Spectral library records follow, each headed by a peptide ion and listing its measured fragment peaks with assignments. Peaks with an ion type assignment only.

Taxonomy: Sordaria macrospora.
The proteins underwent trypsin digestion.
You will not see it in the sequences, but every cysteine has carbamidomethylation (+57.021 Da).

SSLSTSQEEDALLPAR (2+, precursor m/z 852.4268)
171.08 / 2 "internal ST-H2O", 173.13 / 3 "internal SL-CO", 175.07 / 7 "b2", 175.12 / 11 "y1", 189.09 / 3 "internal ST", 201.12 / 5 "internal SL", 216.10 / 3 "internal SQ", 246.16 / 2 "y2", 258.11 / 2 "internal QE", 270.14 / 22 "b3-H2O"
288.15 / 7 "b3", 325.20 / 2 "y3-H2O", 326.18 / 5 "y3-NH3", 327.13 / 3 "internal SQE-H2O", 343.21 / 100 "y3", 345.14 / 3 "internal SQE", 357.18 / 9 "b4-H2O", 375.19 / 5 "b4", 456.29 / 32 "y4", 458.22 / 4 "b5-H2O"
545.26 / 2 "b6-H2O", 569.38 / 12 "y5", 640.41 / 22 "y6", 755.44 / 19 "y7", 884.48 / 29 "y8", 1013.53 / 41 "y9", 1117.46 / 2 "b11-H2O", 1141.58 / 25 "y10", 1228.62 / 64 "y11", 1329.66 / 29 "y12"
1416.70 / 25 "y13"
Est. probability: 99%

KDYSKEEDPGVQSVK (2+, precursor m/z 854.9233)
129.10 / 13 "y1-H2O", 130.09 / 1 "y1-NH3", 147.11 / 7 "y1", 216.13 / 2 "a2", 226.12 / 4 "b2-H2O", 244.13 / 5 "b2", 246.18 / 3 "y2", 333.21 / 10 "y3", 382.21 / 7 "internal PGVQ", 389.19 / 3 "b3-H2O"
407.19 / 8 "b3", 443.26 / 2 "y4-H2O", 444.25 / 4 "y4-NH3", 461.27 / 6 "y4", 469.24 / 2 "internal PGVQS", 476.21 / 4 "b4-H2O", 494.23 / 4 "b4", 568.31 / 2 "internal PGVQSV", 604.31 / 1 "b5-H2O", 617.37 / 1 "y6"
622.32 / 12 "b5", 624.79 / 2 "b11^2+", 651.82 / 1 "y12^2+", 688.82 / 2 "b12^2+", 696.41 / 4 "y7-H2O", 714.42 / 100 "y7", 723.33 / 6 "b13-H2O^2+", 724.35 / 1 "y13-H2O^2+", 732.34 / 4 "b13^2+", 733.36 / 15 "y13^2+"
751.36 / 4 "b6", 772.87 / 3 "b14-H2O^2+", 781.87 / 1 "b14^2+", 790.87 / 9 "y14^2+", 829.44 / 8 "y8", 845.93 / 9 "precursor-H2O^2+", 846.41 / 4 "precursor-NH3^2+", 880.41 / 6 "b7", 958.49 / 9 "y9", 977.41 / 8 "b8-H2O"
978.40 / 2 "b8-NH3", 995.43 / 66 "b8", 1087.53 / 23 "y10", 1149.50 / 1 "b10", 1215.62 / 9 "y11", 1248.57 / 12 "b11", 1302.65 / 8 "y12", 1376.63 / 6 "b12", 1463.65 / 1 "b13", 1465.70 / 2 "y13"
1580.72 / 2 "y14"
Est. probability: 99%

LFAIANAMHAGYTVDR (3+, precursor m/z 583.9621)
136.08 / 10 "immonium Y", 157.13 / 30 "internal AI-CO", 175.12 / 32 "y1", 185.13 / 19 "internal AI", 186.09 / 14 "internal AN", 191.12 / 4 "internal FA-CO", 219.11 / 12 "internal FA", 233.16 / 100 "a2", 257.12 / 17 "internal ANA", 261.16 / 52 "b2"
269.11 / 3 "internal MH", 332.20 / 31 "b3", 370.21 / 8 "internal AIAN", 490.26 / 6 "y4", 710.35 / 83 "y6", 781.38 / 76 "y7", 918.44 / 60 "y8", 1049.49 / 35 "y9", 1120.52 / 13 "y10", 1305.60 / 51 "y12"
Est. probability: 99%

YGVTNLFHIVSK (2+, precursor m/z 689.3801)
110.07 / 11 "immonium H", 129.10 / 32 "y1-H2O", 130.09 / 14 "y1-NH3", 136.08 / 69 "immonium Y", 147.11 / 25 "y1", 157.10 / 8 "internal GV", 193.10 / 13 "a2", 201.12 / 10 "internal VT", 216.10 / 14 "internal TN", 216.13 / 19 "y2-H2O"
221.09 / 100 "b2", 228.13 / 6 "internal NL", 234.14 / 75 "y2", 240.13 / 6 "internal GVT-H2O", 251.15 / 9 "internal HI", 258.15 / 9 "internal GVT", 285.13 / 10 "internal FH", 320.16 / 18 "b3", 329.18 / 7 "internal TNL", 333.21 / 34 "y3"
350.22 / 6 "internal HIV", 398.22 / 27 "internal LFH", 403.20 / 15 "b4-H2O", 421.21 / 13 "b4", 446.30 / 26 "y4", 497.28 / 7 "internal FHIV", 511.30 / 4 "internal LFHI", 512.26 / 7 "internal NLFH", 518.22 / 11 "b5-NH3", 583.36 / 48 "y5"
631.30 / 11 "b6-NH3", 648.33 / 5 "b6", 730.42 / 90 "y6", 843.51 / 31 "y7", 904.46 / 7 "a8", 932.46 / 27 "b8", 957.55 / 56 "y8", 1040.59 / 5 "y9-H2O", 1045.54 / 18 "b9", 1058.60 / 92 "y9"
1144.61 / 17 "b10", 1157.66 / 11 "y10"
Est. probability: 99%